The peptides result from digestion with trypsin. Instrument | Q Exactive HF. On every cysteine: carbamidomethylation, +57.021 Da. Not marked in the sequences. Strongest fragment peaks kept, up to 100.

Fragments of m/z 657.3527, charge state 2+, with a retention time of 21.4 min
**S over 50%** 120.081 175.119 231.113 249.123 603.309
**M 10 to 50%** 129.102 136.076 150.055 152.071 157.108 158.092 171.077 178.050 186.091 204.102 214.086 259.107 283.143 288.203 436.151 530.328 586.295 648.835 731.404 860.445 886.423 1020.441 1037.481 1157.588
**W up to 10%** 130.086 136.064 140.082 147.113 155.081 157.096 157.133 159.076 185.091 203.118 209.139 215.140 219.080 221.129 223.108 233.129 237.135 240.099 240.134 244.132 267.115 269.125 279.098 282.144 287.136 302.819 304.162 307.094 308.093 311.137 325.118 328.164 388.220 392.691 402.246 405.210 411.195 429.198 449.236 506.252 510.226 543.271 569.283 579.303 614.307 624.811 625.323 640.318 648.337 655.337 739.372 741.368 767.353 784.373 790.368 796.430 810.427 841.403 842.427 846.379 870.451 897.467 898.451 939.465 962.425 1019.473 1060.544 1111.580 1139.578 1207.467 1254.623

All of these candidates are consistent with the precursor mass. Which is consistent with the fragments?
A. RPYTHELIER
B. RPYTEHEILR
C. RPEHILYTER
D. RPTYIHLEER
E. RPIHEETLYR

Option A.

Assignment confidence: 0.99
Fragment matches:
136.076  Y immonium
157.108  y1-H2O+
158.092  y1-NH3+
175.119  y1+
237.135  b2-NH3+
287.136  y2-NH3+
304.162  y2+
328.164  b5++
392.691  b6++
449.236  b7++
530.328  y4+
579.303  y9++
648.337  precursor-H2O++
648.835  precursor-NH3++
655.337  b5+
767.353  b6-NH3+
784.373  b6+
796.430  y6+
897.467  b7+
1060.544  y8+
1139.578  b9+
1157.588  y9+